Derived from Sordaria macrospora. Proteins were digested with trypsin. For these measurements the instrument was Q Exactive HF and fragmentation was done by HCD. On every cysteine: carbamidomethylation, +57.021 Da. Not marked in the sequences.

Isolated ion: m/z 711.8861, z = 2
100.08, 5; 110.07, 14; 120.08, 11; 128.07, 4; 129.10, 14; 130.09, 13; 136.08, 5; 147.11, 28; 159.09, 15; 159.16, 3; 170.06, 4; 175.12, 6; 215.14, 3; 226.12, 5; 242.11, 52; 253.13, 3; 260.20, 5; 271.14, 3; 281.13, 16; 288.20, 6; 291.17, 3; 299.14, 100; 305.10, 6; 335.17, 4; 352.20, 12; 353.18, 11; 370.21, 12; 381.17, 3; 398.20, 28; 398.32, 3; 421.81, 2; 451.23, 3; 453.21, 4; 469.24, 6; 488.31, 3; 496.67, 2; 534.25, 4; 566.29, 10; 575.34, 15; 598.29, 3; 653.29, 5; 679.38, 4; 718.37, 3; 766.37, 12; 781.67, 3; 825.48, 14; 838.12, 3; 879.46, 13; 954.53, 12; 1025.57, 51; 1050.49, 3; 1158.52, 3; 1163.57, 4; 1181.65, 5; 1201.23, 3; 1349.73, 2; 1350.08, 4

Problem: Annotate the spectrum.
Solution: y1 +K 147.11 | y2 +I 260.20 | y4 +DL 488.31 | y5 +S 575.34 | y7 +LH 825.48 | y8 +E 954.53 | y9 +A 1025.57 | y11 +GV 1181.65 | b1 +(+27.99)-V 128.07 | b2 +N 242.11 | b3 +G 299.14 | b4 +V 398.20 | b5 +A 469.24 | b6 +E 598.29 | b10 1050.49 | b11 +L 1163.57 | y1-H2O 129.10 | y1-NH3 130.09 | b3-H2O 281.13 | b5-H2O 451.23 | a1 100.08 | a3 271.14 | a4 370.21 | internal LHSD 453.21 | Imm-H 110.07

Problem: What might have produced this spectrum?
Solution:
* (+27.99)-VNGVAELHSDLIK 85%
* other 15%

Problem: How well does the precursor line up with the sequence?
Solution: Expected m/z 711.8830; deviation +4.4 ppm.

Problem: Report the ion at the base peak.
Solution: For m/z 299.14, the assignment is b3: the first 3 residues (VNG), charge 1+.